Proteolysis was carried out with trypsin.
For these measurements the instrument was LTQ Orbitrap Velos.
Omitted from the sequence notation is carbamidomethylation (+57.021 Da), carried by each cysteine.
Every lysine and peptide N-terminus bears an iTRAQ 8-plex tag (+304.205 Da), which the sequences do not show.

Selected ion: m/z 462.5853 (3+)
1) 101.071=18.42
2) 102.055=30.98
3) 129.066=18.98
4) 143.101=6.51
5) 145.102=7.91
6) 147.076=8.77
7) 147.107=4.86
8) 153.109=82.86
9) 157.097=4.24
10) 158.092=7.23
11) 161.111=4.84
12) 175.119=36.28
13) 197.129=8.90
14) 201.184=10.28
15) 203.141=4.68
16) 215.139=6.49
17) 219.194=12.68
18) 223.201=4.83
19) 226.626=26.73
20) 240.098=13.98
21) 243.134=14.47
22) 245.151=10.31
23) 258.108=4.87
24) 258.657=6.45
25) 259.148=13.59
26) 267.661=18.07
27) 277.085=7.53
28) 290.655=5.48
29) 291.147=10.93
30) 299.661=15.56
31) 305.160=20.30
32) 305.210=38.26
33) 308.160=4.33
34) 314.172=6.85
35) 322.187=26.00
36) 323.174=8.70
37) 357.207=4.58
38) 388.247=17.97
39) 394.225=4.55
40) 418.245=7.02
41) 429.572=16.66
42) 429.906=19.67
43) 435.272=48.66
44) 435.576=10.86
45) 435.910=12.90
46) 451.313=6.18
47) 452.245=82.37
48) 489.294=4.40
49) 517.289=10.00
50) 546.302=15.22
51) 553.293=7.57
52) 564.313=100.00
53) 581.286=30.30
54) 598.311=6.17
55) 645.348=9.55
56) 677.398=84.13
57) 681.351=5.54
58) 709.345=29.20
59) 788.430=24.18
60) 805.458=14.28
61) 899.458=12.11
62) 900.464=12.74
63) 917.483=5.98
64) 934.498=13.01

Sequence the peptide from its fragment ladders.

The 3+ precursor at m/z 462.5853 corresponds to a neutral mass of 1384.734 Da.

y series read C-terminus first; origin at water plus a proton (19.018):
y1 175.119: +156.101 = R
y2 322.187: +147.068 = F
y3 435.272: +113.085 = L/I
y4 564.313: +129.041 = E
y5 677.398: +113.085 = L/I
y6 805.458: +128.060 = Q
y7 934.498: +129.040 = E
Subtracting the last y ion from MH+: 451.24 = M(+15.99) with the terminal +304.21

b ladder (N-terminus first), start = proton (1.007):
b1 452.245: +451.238 = M(+15.99) with the terminal +304.21
b2 581.286: +129.041 = E
b3 709.345: +128.059 = Q

Match: M(ox)EQLELFR, calculated mass 1384.733 Da. The steps do not tell L from I, so the letters chosen there are not shown by the ladders.

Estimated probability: 99%
Assigned peaks: 101.071 immonium Q, 102.055 immonium E, 158.092 y1-NH3, 175.119 y1, 215.139 internal-LE-CO, 240.098 internal-EQ-H2O, 243.134 internal-LE, 258.108 internal-EQ, 305.160 y2-NH3, 305.210 tag ion, 322.187 y2, 394.225 y6-H2O^2, 418.245 y3-NH3, 435.272 y3, 452.245 b1, 517.289 b2-CH4SO, 546.302 y4-H2O, 553.293 a2, 564.313 y4, 581.286 b2, 645.348 b3-CH4SO, 677.398 y5, 681.351 a3, 709.345 b3, 788.430 y6-NH3, 805.458 y6, 917.483 y7-NH3, 934.498 y7